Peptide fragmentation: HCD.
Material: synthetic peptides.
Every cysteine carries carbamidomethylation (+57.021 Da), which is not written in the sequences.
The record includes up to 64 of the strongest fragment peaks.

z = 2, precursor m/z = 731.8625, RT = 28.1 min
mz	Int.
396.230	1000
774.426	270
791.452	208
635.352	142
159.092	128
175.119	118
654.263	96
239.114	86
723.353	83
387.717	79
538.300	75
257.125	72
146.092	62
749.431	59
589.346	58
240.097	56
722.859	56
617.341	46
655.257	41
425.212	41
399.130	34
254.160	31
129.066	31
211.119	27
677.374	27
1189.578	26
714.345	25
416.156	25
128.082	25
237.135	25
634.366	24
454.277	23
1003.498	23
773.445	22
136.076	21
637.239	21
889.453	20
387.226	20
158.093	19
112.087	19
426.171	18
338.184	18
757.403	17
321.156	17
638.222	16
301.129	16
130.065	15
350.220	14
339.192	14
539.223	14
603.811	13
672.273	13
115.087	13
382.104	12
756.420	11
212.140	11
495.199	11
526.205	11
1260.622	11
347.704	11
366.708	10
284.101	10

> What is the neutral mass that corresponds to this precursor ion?
With 1.00728 as the proton mass, (m/z − 1.00728) × 2 = 1461.710 Da.

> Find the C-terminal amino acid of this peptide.
R, arginine.

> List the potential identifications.
QQWNDPRLSYR - 0.99

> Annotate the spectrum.
immonium R-NH3 112.087; immonium Y 136.076; y1-NH3 158.093; immonium W 159.092; y1 175.119; b2-H2O 239.114; b2-NH3 240.097; internal-PR 254.160; b2 257.125; internal-WN 301.129; y2-NH3 321.156; y2 338.184; y5-NH3++ 339.192; y5++ 347.704; y6-H2O++ 387.226; y6-NH3++ 387.717; y6++ 396.230; internal-WND 416.156; y3 425.212; b3-NH3 426.171; internal-PRLS 454.277; y4 538.300; y9++ 603.811; internal-PRLSY 617.341; b5-H2O 654.263; b5 672.273; y5-NH3 677.374; p-H2O++ 722.859; p-NH3++ 723.353; y6-H2O 773.445; y6-NH3 774.426; y6 791.452; y7-NH3 889.453; y8-NH3 1003.498; y9-NH3 1189.578

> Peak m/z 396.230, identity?
The signal at m/z 396.230 corresponds to y6++, namely the last 6 residues (PRLSYR), charge 2+.